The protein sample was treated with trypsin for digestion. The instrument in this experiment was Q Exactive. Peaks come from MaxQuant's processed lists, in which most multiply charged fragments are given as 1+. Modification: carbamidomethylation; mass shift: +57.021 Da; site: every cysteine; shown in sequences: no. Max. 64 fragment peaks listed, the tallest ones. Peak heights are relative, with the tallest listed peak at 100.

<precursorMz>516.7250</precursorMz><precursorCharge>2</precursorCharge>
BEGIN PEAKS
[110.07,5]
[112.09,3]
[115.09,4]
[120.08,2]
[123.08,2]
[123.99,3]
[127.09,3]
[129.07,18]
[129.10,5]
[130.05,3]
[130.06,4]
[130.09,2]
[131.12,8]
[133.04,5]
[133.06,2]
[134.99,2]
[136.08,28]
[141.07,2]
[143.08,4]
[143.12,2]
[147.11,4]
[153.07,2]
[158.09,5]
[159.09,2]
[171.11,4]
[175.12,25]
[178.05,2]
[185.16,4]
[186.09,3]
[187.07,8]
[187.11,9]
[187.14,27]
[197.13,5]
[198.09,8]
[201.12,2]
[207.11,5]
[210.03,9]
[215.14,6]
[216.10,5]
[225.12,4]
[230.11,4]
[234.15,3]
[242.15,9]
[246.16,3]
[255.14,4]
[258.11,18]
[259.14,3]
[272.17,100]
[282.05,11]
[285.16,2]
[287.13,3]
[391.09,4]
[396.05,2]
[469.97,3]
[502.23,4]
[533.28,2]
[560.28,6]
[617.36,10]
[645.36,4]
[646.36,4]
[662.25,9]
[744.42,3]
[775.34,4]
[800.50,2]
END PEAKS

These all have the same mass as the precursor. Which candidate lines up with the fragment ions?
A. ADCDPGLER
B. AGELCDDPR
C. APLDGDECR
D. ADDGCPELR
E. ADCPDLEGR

B, which is AGELCDDPR.

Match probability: 0.99
Peak labels:
immonium R-NH3 112.09
b2 129.07
immonium C(cam) 133.04
y1-NH3 158.09
y1 175.12
GE internal 187.07
a3 230.11
y2-NH3 255.14
b3 258.11
y2 272.17
CDD internal 391.09
y4 502.23
y5 662.25
y6 775.34